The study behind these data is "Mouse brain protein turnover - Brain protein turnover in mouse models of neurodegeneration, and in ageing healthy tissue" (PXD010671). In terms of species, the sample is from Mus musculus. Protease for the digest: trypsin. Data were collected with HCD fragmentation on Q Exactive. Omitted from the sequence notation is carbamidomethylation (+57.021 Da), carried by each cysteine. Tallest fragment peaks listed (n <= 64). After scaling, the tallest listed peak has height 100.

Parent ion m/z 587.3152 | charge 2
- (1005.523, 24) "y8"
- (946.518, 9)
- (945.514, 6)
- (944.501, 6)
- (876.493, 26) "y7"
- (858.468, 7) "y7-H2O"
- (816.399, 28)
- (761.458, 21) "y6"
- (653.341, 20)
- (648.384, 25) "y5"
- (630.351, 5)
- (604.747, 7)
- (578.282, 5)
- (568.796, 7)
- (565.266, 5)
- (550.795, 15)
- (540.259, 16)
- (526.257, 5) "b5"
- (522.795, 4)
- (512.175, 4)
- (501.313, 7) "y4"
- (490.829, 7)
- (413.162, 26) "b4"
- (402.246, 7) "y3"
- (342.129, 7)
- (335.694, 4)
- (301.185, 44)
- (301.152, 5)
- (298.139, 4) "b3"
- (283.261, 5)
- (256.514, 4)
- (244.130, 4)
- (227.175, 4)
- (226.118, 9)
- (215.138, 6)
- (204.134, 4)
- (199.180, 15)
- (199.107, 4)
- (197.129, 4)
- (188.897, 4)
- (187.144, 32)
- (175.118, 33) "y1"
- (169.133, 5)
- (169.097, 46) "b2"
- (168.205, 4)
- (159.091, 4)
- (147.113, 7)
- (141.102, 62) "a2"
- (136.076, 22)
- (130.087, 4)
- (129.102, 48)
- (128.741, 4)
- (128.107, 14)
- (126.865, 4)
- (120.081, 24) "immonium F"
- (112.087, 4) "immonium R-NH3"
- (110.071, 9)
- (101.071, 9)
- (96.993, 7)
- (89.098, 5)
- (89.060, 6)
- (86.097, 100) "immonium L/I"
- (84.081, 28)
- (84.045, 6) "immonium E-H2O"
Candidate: [Delta:H(2)C(2)]-AAEDLFVNIR
Confidence in the match: 85%
Modifications: an acetaldehyde adduct on the N-terminus; Calculated monoisotopic mass: 1172.6190 Da; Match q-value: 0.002; From protein: Nck-associated protein 1 (Nckap1, P28660); Protein positions: 306-315; Taxon: Mus musculus; Neutral mass: 1172.616 Da; Residues the ladder does not order: A1-A2, N8-I9